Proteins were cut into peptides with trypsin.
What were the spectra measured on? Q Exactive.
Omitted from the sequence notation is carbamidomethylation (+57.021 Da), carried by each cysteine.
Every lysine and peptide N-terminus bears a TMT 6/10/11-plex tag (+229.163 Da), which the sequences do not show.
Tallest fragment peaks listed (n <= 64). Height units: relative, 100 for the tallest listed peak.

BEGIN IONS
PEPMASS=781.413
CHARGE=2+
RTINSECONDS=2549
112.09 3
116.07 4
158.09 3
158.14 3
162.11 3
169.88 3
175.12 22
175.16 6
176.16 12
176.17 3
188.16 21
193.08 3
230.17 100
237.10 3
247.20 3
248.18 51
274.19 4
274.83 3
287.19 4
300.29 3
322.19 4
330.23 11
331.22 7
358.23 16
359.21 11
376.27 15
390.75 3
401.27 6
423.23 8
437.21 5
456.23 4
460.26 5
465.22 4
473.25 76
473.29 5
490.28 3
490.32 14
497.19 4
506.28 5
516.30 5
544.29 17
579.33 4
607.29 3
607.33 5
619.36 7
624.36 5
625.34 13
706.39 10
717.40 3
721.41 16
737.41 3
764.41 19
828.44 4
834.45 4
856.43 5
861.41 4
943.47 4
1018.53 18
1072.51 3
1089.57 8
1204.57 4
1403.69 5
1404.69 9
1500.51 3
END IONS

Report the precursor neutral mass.
Mass (neutral) 1560.811 Da, computed as (m/z − 1.00728) × 2.

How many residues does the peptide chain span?
10 residues long.

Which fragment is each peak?
376.27 -> y1+, 490.32 -> y2+, 619.36 -> y3+, 706.39 -> y4+, 834.45 -> y5+, 1018.53 -> y7+, 1089.57 -> y8+, 358.23 -> b1+, 473.25 -> b2+, 544.29 -> b3+, 856.43 -> b6+, 943.47 -> b7+, 1072.51 -> b8+, 473.29 -> y2-NH3+, 456.23 -> b2-NH3+, 330.23 -> a1+, 516.30 -> a3+, 828.44 -> a6+, 230.17 -> whole tag

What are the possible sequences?
- QDAPSQSENK (confident)

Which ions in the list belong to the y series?
y1, y2, y3, y4, y5, y7 and y8.